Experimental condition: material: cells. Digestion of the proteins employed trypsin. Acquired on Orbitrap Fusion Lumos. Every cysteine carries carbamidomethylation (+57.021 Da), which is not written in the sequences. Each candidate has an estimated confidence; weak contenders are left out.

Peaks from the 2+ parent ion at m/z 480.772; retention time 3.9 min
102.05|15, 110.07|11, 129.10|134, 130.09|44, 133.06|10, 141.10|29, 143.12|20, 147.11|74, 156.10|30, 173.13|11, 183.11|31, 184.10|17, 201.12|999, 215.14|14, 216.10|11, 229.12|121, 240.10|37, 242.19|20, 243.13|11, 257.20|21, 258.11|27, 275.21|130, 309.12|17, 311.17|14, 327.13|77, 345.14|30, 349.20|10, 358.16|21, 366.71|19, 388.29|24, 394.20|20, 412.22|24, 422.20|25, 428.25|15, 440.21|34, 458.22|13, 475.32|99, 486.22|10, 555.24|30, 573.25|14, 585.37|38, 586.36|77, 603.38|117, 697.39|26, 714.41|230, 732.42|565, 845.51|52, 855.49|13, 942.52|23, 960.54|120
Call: EVEQSLKK, probability 65%; alternatively EVQESLKK, probability 10%
The order of two neighbouring residues is in doubt.
Neutral mass: 959.529 Da
Assigned peaks (first sequence):
m/z 102.05: a1
m/z 129.10: y1-H2O
m/z 130.09: y1-NH3
m/z 147.11: y1
m/z 201.12: a2
m/z 216.10: QS internal
m/z 229.12: b2
m/z 240.10: EQ-H2O internal
m/z 242.19: LK internal
m/z 257.20: y2-H2O
m/z 258.11: EQ internal
m/z 275.21: y2
m/z 327.13: EQS-H2O internal
m/z 345.14: EQS internal
m/z 358.16: b3
m/z 366.71: y6^2
m/z 388.29: y3
m/z 458.22: a4
m/z 475.32: y4
m/z 486.22: b4
m/z 555.24: b5-H2O
m/z 573.25: b5
m/z 585.37: y5-H2O
m/z 586.36: y5-NH3
m/z 603.38: y5
m/z 714.41: y6-H2O
m/z 732.42: y6
m/z 960.54: parent